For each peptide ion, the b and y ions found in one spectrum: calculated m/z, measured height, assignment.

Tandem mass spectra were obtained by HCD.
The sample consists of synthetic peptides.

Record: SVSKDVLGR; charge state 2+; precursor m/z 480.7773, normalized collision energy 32
175.1190 7 y1
187.1077 40 b2
232.1404 10 y2
274.1397 5 b3
344.2110 17 y6^2
345.2245 15 y3
365.2107 1 b7^2
387.7271 78 y7^2
402.2347 2 b4
437.2613 12 y8^2
444.2929 36 y4
517.2617 5 b5
559.3198 88 y5
616.3301 2 b6
687.4148 21 y6
729.4141 1 b7
774.4468 100 y7
786.4356 1 b8
873.5153 1 y8

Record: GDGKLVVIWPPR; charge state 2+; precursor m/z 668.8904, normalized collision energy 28
175.1190 16 y1
272.1717 8 y2
358.1721 14 b4
369.2245 69 y3
471.2562 50 b5
554.3555 9 y9^2
555.3038 58 y4
570.3246 54 b6
582.8662 45 y10^2
640.3797 18 y11^2
767.4563 100 y6
782.4771 23 b8
866.5247 91 y7
968.5564 22 b9
979.6088 69 y8

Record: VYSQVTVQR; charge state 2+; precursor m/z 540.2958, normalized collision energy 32
175.1190 7 y1
252.1505 1 y4^2
263.1390 20 b2
301.6847 1 y5^2
303.1775 5 y2
350.1711 3 b3
365.7140 1 y6^2
402.2459 7 y3
409.2299 1 y7^2
478.2296 2 b4
490.7616 1 y8^2
503.2936 37 y4
577.2980 1 b5
602.3621 34 y5
678.3457 1 b6
730.4206 16 y6
817.4526 100 y7
980.5160 13 y8

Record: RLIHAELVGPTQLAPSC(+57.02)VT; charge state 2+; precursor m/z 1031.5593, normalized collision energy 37
110.0706 7 immonium H
379.1646 9 y3
383.2765 8 b3
495.2982 8 b9^2
520.3354 16 b4
563.2494 65 y5
591.3726 7 b5
594.3484 14 b11^2
634.2865 9 y6
658.3777 38 b12^2
714.9197 14 b13^2
720.4152 58 b6
750.4383 16 b14^2
833.4992 38 b7
932.5676 100 b8
989.5891 48 b9
1187.6896 7 b11
1315.7480 22 b12
1428.8322 30 b13
1499.8693 56 b14

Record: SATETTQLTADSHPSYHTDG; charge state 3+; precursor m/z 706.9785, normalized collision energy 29
159.0764 57 b2
260.1241 76 b3
389.1667 17 b4
429.1729 25 y4
500.7096 24 y9^2
644.2654 57 y12^2
700.8075 54 y13^2
764.8368 34 y14^2
776.3210 100 y7
815.3606 36 y15^2
865.8845 84 y16^2
930.4058 28 y17^2
980.9296 24 y18^2
1000.4119 22 y9
1115.4388 26 y10
1287.5237 54 y12

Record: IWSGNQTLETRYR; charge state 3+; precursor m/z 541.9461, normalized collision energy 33
175.1190 3 y1
298.1692 1 y4^2
300.1707 5 b2
338.1823 1 y2
362.6905 1 y5^2
387.2027 1 b3
419.2325 1 y6^2
469.7563 1 y7^2
494.2834 1 y3
533.7856 1 y8^2
590.8071 2 y9^2
595.3311 2 y4
619.3178 10 y10^2
662.8339 100 y11^2
724.3737 1 y5
725.3597 1 b12^2
755.8735 34 y12^2
837.4577 1 y6
938.5054 1 y7
1066.5640 1 y8

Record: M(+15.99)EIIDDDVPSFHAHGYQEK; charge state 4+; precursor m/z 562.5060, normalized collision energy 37
147.1128 17 y1
276.1554 11 y2
277.0853 52 b2
381.1825 3 y6^2
390.1693 100 b3
404.2140 6 y3
416.7010 3 y7^2
434.2072 17 y11^3
485.2305 17 y8^2
503.2534 16 b4
558.7647 15 y9^2
567.2773 5 y4
602.2807 29 y10^2
618.2803 8 b5
624.2988 26 y5
650.8071 60 y11^2
700.3413 1 y12^2
733.3073 7 b6
761.3577 26 y6
832.3948 22 y7
848.3342 14 b7
969.4537 10 y8
1116.5221 3 y9
1203.5542 4 y10

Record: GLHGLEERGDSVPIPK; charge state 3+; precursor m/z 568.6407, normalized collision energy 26
147.1128 5 y1
171.1128 2 b2
244.1656 100 y2
308.1717 22 b3
357.2496 1 y3
365.1932 5 b4
446.7354 1 b8^2
454.3024 6 y4
478.2773 3 b5
484.7798 2 y9^2
532.7596 5 b10^2
549.3011 17 y10^2
576.2756 11 b11^2
607.3198 7 b6
613.8224 5 y11^2
625.8098 49 b12^2
640.4028 3 y6
670.3644 7 y12^2
674.3362 55 b13^2
698.8752 69 y13^2
730.8782 42 b14^2
736.3624 1 b7
767.4046 20 y14^2
1151.5439 1 b11
1250.6124 10 b12

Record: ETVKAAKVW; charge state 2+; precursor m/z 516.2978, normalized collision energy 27
205.0972 100 y1
231.0975 11 b2
304.1656 24 y2
351.7185 7 y6^2
401.2527 12 y7^2
414.2529 20 b8^2
451.7766 11 y8^2
503.2976 10 y4
529.2980 10 b5
574.3348 24 y5
600.3351 8 b6
702.4297 27 y6
728.4301 24 b7
801.4981 9 y7
827.4985 39 b8

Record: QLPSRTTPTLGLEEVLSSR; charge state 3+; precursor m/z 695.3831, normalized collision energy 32
175.1190 14 y1
242.1499 10 b2
339.2027 5 b3
349.1830 11 y3
462.2671 16 y4
561.3355 17 y5
690.3781 18 y6
762.4069 3 b14^2
784.4312 4 b7
819.4207 20 y7
921.9996 100 y17^2
932.5048 9 y8
982.5316 4 b9
989.5262 21 y9
1102.6102 3 y10
1152.6372 4 b11

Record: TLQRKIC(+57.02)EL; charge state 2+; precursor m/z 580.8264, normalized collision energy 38
132.1019 17 y1
215.1390 36 b2
261.1445 3 y2
314.2005 2 b5^2
343.1976 5 b3
370.7425 19 b6^2
421.1751 24 y3
450.7578 21 b7^2
473.7606 12 y7^2
499.2987 25 b4
515.2791 11 b8^2
530.3026 11 y8^2
627.3937 100 b5
662.3542 7 y5
740.4777 56 b6
818.4553 24 y6
900.5084 11 b7
946.5139 82 y7
1029.5510 7 b8
1059.5979 9 y8

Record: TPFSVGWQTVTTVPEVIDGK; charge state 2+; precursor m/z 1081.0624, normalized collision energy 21
204.1343 8 y2
319.1612 13 y3
432.2453 13 y4
532.2766 14 b5
757.4091 100 y7
775.3774 11 b7
856.4775 8 y8
903.4359 10 b8
957.5251 13 y9
982.0122 8 y18^2
1058.5729 34 y10
1103.5520 22 b10
1258.6890 12 y12
1305.6473 7 b12
1404.7158 34 b13
1572.8268 7 y14
1629.8483 14 y15

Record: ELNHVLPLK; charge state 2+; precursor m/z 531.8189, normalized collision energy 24
147.1128 59 y1
243.1339 14 b2
260.1969 11 y2
353.6978 2 b6^2
353.7342 12 y6^2
357.1768 7 b3
357.2496 100 y3
402.2242 17 b7^2
410.7556 54 y7^2
458.7662 1 b8^2
467.2976 22 y8^2
470.3337 37 y4
494.2358 14 b4
569.4021 27 y5
593.3042 31 b5
706.3882 70 b6
706.4610 24 y6
803.4410 6 b7
820.5040 28 y7
916.5251 37 b8

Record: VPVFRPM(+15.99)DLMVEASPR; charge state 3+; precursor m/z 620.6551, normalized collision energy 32
175.1190 14 y1
197.1284 37 b2
272.1717 10 y2
296.1969 3 b3
329.6796 8 y6^2
359.2037 10 y3
395.1998 3 y7^2
430.2408 38 y4
479.7444 7 b8^2
536.2864 4 b9^2
559.2834 66 y5
601.8066 7 b10^2
631.2994 5 y11^2
658.3519 61 y6
709.3500 9 y12^2
751.3807 20 b13^2
782.8842 90 y13^2
789.3923 31 y7
832.4184 100 y14^2
843.4231 4 b15^2
880.9448 75 y15^2
902.4764 13 y8
958.4815 3 b8
1071.5656 5 b9
1202.6061 9 b10
1261.5916 3 y11